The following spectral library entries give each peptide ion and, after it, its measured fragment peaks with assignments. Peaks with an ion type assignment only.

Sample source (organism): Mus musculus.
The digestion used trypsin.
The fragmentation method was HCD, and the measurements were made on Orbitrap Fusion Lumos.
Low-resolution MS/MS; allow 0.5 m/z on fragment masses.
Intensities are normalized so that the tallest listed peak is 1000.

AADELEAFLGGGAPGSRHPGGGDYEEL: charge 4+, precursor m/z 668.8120
132.11 <177> y1;
136.07 <28> Imm-Y;
143.07 <73> b2;
243.15 <204> y2-H2O;
258.11 <68> b3;
261.12 <41> y2;
387.14 <56> b4;
472.28 <39> a5;
500.27 <55> b5;
553.31 <30> y4;
629.26 <74> b6;
700.33 <171> b7;
727.03 <168> y14-H2O++;
736.01 <123> y14++;
791.51 <246> b17-H2O++ or y16-NH3++;
828.51 <188> y17++;
857.08 <1000> y18++;
913.59 <202> y19++;
936.38 <70> y9;
1022.57 <95> y21++;
1078.13 <51> y22-H2O++;
1470.62 <21> y14
Confidence: high

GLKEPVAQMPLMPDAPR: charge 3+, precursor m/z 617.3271
143.10 <105> a2;
171.20 <75> b2;
272.22 <179> y2;
278.21 <148> y5++;
299.34 <69> b3;
343.36 <323> y3;
348.51 <102> b7++;
412.32 <150> b8++;
428.26 <106> b4;
448.66 <365> y8++;
478.02 <101> b9++;
514.42 <141> y9++;
525.19 <93> b5;
555.28 <730> y5;
556.22 <275> y5 13C;
624.35 <133> b6;
686.34 <358> y6;
695.42 <173> b7;
799.47 <107> y7;
806.41 <97> b8-NH3;
823.45 <291> b8;
824.48 <172> b8 13C;
896.49 <1000> y8;
897.50 <512> y8 13C;
936.43 <43> b9-H2O;
954.55 <185> b9;
1009.55 <37> y9-H2O;
1027.53 <107> y9;
1028.46 <56> y9 13C;
1164.78 <46> b11;
1165.79 <11> b11 13C;
1295.75 <40> b12
Confidence: high

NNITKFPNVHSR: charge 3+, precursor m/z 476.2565
200.01 <409> y3++;
229.06 <558> b2;
262.13 <290> y2;
329.21 <245> y8+++;
355.17 <677> y6++;
399.27 <551> y3;
428.56 <810> y7++;
470.22 <790> precursor-H2O+++;
543.40 <655> y9++;
599.66 <292> y10++;
709.28 <1000> y6;
710.38 <325> y6 13C;
856.46 <474> y7;
857.40 <226> y7 13C;
911.53 <86> b8-H2O
Confidence: high

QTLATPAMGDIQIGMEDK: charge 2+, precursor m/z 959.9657
212.19 <129> b2-H2O;
230.18 <289> b2;
262.06 <103> y2;
325.27 <179> b3-H2O;
343.22 <183> b3;
396.28 <133> b4-H2O;
397.28 <152> b4-NH3;
414.18 <126> b4;
497.26 <275> b5-H2O;
515.27 <136> b5;
579.22 <171> y5;
692.26 <147> y6;
702.88 <288> y13++;
753.47 <233> y14++;
950.86 <328> precursor-H2O++;
1105.63 <140> y10;
1236.67 <98> y11;
1307.77 <73> y12;
1404.71 <1000> y13;
1405.70 <791> y13 13C;
1505.68 <190> y14;
1506.88 <114> y14 13C
Confidence: high